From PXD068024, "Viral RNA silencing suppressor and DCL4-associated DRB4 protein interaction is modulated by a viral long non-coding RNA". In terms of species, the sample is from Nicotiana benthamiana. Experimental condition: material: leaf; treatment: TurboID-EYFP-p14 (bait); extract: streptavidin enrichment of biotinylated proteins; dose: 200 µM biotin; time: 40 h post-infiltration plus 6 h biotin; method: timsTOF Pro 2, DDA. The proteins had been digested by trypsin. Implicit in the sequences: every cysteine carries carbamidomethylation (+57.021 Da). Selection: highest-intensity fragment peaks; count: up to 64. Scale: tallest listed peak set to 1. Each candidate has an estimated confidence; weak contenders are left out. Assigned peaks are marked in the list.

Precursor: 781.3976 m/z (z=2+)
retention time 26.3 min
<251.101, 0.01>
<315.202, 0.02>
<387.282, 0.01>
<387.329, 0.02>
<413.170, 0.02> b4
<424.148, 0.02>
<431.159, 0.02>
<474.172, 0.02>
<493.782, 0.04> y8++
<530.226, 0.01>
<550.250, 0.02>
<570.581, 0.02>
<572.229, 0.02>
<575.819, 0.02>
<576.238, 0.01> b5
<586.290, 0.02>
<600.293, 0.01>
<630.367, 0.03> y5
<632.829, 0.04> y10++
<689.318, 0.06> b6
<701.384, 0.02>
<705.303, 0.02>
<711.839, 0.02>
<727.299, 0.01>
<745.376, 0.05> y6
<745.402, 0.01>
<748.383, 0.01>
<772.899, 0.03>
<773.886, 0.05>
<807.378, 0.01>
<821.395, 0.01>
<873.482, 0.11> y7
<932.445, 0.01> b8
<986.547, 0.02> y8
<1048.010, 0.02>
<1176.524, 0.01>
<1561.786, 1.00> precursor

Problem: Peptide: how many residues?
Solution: It has 13 residues.

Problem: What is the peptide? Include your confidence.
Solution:
1. [Gln->pyro-Glu]-QSVDYLKDQDVIR (near certain, 99%)